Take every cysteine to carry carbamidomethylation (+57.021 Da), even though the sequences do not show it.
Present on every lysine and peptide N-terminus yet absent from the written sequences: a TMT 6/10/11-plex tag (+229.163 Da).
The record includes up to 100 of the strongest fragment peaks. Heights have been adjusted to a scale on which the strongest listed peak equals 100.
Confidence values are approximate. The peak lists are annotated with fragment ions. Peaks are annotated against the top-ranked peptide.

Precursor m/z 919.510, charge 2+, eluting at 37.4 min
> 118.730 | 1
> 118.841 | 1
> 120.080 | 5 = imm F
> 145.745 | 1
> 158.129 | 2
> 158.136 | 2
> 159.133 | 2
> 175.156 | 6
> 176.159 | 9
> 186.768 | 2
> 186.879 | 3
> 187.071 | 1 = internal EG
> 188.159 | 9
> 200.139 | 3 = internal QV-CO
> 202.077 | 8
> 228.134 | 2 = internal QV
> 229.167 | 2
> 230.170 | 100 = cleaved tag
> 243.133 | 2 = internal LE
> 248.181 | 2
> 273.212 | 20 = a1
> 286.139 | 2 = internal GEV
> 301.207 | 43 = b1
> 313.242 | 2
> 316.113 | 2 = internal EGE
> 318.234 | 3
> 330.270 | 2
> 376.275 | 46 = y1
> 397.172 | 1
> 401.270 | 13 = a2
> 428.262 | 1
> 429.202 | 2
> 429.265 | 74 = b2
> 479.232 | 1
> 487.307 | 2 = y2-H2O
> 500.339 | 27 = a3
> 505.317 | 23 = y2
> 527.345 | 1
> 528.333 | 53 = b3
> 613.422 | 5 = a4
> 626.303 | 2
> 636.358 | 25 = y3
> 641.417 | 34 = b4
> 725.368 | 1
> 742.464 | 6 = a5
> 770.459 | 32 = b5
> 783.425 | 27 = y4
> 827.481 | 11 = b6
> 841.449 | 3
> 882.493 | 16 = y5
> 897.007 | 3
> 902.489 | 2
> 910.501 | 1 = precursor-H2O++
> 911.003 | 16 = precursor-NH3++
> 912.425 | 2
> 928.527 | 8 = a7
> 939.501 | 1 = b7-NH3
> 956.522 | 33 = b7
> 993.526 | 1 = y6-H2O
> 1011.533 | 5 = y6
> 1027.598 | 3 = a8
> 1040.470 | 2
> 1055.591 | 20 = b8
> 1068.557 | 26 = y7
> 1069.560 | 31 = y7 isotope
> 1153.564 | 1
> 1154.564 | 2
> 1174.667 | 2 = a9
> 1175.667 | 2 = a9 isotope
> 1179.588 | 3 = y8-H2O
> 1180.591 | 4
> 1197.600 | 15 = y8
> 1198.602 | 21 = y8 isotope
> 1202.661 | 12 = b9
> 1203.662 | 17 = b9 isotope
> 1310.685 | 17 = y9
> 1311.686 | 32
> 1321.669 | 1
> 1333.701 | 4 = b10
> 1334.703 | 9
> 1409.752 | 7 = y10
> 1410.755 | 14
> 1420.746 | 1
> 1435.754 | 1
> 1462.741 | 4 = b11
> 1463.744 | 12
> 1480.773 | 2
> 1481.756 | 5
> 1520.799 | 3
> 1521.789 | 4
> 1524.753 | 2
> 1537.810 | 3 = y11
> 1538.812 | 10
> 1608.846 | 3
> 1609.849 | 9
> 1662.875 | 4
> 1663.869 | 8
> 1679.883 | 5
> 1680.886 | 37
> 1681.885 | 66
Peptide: AQVLEGEVFMEK - 99%
Elemental formula: C77[13C]8H138N16[15N]2O24S; Explained intensity: 73%; Cleavages seen: 11 of 11; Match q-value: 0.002; Observed mass: 1837.005 Da; Residues the ladder does not order: none

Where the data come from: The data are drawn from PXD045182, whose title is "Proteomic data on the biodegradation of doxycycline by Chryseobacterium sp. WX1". The biological source of the sample is Chryseobacterium sp. P567. Sample conditions: strain: WX1; material: cells; time: 24 h; medium: doxycycline degradation medium. Cleaved with trypsin. MS/MS on Orbitrap Exploris 480, fragmentation by HCD.